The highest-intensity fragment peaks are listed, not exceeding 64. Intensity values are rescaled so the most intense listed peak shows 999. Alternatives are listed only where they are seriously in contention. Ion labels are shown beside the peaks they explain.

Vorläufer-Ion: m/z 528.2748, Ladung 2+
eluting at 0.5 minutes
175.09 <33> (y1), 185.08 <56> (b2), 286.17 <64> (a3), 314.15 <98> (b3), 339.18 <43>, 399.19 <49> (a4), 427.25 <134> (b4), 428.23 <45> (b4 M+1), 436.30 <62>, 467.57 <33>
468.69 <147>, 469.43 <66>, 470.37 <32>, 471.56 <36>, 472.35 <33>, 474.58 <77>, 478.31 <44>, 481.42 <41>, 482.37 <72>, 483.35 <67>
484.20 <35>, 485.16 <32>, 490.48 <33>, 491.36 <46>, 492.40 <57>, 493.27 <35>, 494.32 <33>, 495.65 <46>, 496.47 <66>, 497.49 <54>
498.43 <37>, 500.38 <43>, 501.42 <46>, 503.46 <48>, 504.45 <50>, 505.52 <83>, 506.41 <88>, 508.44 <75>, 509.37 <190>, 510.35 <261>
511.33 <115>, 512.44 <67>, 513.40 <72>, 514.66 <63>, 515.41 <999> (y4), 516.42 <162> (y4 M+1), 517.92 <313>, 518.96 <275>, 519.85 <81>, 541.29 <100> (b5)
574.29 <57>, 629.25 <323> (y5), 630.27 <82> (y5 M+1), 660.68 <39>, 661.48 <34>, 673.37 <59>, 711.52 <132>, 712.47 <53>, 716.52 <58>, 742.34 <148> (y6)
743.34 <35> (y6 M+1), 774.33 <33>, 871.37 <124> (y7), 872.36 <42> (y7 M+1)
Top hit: LAELNPQDR (prob. 99%)
PTMs: none; Formula: C44H74N14O16; Precursor error: -5.4 ppm; Bond coverage: 5 of 8; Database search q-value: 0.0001; Observed mass: 1054.535 Da; Residues the ladder does not order: L1-A2, P6-D8

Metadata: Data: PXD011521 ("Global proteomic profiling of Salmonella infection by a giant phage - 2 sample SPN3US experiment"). For digestion, trypsin was used. Data were collected on LTQ Orbitrap Velos. Fragment masses are of low resolution, good to about 0.5 m/z.